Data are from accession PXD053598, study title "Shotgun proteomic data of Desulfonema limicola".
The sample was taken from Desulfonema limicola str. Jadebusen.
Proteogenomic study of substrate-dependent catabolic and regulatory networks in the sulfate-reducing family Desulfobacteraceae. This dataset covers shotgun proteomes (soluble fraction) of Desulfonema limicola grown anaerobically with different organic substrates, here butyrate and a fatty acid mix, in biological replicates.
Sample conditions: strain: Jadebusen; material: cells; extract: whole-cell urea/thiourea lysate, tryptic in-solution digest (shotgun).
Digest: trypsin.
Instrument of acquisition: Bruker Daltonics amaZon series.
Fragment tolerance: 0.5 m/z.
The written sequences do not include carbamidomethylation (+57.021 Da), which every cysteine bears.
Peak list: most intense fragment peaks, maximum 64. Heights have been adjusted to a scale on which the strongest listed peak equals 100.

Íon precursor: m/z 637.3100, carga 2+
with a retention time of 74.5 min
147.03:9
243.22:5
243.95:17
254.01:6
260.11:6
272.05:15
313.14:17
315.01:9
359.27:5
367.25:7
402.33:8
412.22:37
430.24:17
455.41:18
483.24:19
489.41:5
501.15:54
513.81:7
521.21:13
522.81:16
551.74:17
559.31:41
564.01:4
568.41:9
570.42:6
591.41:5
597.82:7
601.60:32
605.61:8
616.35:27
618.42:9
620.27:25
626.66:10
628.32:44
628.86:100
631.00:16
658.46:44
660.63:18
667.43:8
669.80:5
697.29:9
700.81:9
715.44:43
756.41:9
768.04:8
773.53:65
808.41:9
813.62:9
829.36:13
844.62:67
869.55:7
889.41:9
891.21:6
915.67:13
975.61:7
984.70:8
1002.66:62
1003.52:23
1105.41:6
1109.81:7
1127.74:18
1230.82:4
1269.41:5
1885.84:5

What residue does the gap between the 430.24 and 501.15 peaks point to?
That is a gap of 70.91, so it matches alanine (A) (residue mass 71.04).

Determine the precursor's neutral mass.
Neutral mass: 1272.605 Da; formula: (m/z − 1.00728) × 2.

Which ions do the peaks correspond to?
| m/z | ion |
|---|---|
| 147.03 | y1 |
| 243.22 | y2-NH3 |
| 254.01 | b3-H2O |
| 260.11 | y2 |
| 272.05 | b3 |
| 313.14 | y3-H2O |
| 359.27 | b4 |
| 402.33 | a5 |
| 412.22 | b5-H2O |
| 430.24 | b5 |
| 483.24 | b6-H2O |
| 501.15 | b6 |
| 551.74 | y11^2+ |
| 559.31 | y5 |
| 616.35 | b7 |
| 628.32 | p-H2O^2+ |
| 658.46 | y6 |
| 697.29 | b8-H2O |
| 715.44 | b8 |
| 756.41 | y7-NH3 |
| 773.53 | y7 |
| 829.36 | b9 |
| 844.62 | y8 |
| 915.67 | y9 |
| 984.70 | y10-H2O |
| 1002.66 | y10 |
| 1003.52 | y10 13C |
| 1109.81 | b12-H2O |
| 1127.74 | b12 |

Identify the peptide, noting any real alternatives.
1. DGVSAADVNNALK 99%

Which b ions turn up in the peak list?
b3, b4, b5, b6, b7, b8, b9 and b12.

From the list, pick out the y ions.
y1, y2, y5, y6, y7, y8, y9, y10 and y11.

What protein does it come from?
Glyceraldehyde-3-phosphate dehydrogenase (gap, A0A975GEV8), residues 251 to 263.